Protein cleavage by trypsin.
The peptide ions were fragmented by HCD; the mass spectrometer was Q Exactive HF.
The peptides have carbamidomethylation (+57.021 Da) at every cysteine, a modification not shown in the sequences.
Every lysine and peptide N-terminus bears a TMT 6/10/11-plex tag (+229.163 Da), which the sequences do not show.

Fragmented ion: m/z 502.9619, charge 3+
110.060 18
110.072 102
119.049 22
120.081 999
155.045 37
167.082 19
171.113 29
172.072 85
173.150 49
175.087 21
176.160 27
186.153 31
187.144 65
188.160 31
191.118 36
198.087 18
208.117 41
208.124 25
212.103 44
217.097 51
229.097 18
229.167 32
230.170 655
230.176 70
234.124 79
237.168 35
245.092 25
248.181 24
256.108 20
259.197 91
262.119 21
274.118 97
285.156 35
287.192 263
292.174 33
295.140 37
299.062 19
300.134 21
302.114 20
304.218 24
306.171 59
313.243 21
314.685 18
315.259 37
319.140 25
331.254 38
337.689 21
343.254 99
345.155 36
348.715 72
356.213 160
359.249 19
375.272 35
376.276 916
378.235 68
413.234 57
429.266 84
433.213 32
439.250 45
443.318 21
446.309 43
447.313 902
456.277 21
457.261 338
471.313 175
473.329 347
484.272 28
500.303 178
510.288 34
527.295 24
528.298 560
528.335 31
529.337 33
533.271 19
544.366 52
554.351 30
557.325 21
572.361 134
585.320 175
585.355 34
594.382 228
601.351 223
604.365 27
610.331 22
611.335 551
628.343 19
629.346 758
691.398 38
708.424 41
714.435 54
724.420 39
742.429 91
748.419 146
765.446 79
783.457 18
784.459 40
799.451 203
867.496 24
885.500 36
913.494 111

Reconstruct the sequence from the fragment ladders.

Charge 3+ and m/z 502.9619 put the neutral mass of the precursor at 1505.864 Da.

We read the y series from the C-terminus, starting from water plus a proton (19.018):
y1 376.276: +357.258 = K(+229.16)
y2 447.313: +71.037 = A
y3 594.382: +147.069 = F
y4 708.424: +114.042 = N
Remainder from the last y ion to MH+: 798.45 = a gap that this step does not resolve

b series | from N-terminus | start H+ (1.007):
b1 343.254: +342.247 = L/I with the terminal +229.16
b2 471.313: +128.059 = Q
b? 799.451: +328.138 = a gap that this step does not resolve
b? 913.494: +114.043 = N
Mass difference, last b ion to MH+ minus H2O: 575.37 = a gap that this step does not resolve

Reading, N- to C-terminus: LQ[328.138 Da]NFAK (unresolved stretches are given as masses). L = Leu or Ile.

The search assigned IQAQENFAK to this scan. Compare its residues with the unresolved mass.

The gap of 328.138 is AQE, calculated 328.138.
The whole peptide comes to 1505.861 Da, against 1505.864 measured.

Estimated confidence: 98%
Fragment assignments:
376.276	y1
447.313	y2
594.382	y3
708.424	y4
343.254	b1
471.313	b2
799.451	b5
913.494	b6
359.249	y1-NH3
691.398	y4-NH3
315.259	a1
443.318	a2
885.500	a6
120.081	imm F
230.170	intact tag